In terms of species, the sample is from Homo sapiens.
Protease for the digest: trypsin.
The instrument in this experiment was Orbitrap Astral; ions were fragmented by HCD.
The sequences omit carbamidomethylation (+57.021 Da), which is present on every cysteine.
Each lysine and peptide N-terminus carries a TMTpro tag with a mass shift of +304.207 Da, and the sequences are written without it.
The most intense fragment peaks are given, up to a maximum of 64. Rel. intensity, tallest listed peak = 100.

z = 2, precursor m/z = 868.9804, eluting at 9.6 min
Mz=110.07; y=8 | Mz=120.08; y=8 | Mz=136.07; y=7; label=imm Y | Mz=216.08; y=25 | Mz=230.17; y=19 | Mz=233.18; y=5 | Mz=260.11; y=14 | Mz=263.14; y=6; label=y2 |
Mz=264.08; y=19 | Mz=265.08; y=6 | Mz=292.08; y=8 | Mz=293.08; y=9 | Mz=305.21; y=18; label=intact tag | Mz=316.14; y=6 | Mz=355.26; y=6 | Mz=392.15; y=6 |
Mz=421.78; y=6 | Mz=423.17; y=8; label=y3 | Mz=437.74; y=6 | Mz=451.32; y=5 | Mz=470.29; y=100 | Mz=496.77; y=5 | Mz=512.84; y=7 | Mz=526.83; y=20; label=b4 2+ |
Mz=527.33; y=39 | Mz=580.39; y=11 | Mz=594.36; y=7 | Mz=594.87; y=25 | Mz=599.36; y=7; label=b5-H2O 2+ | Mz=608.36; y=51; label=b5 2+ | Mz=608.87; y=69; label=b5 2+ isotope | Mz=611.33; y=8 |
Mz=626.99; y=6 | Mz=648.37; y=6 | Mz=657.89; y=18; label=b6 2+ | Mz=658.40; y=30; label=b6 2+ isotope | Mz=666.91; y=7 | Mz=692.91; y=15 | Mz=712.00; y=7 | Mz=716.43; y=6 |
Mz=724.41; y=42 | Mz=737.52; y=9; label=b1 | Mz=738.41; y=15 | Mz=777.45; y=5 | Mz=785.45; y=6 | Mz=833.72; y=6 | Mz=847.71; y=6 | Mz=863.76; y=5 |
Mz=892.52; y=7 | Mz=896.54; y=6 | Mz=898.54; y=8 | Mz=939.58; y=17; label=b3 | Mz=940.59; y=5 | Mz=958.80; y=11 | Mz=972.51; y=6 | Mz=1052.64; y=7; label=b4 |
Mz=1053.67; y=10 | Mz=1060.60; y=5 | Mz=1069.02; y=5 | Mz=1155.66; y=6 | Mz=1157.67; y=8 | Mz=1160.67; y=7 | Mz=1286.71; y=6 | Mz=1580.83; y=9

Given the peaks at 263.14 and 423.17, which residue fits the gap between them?
Peak-to-peak difference 160.03; matches cysteine (C) with carbamidomethylation, residue mass 160.03.

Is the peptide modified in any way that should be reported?
No modifications to list.

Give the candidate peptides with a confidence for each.
KSDIYVCMI
Assignment confidence: firm, 99%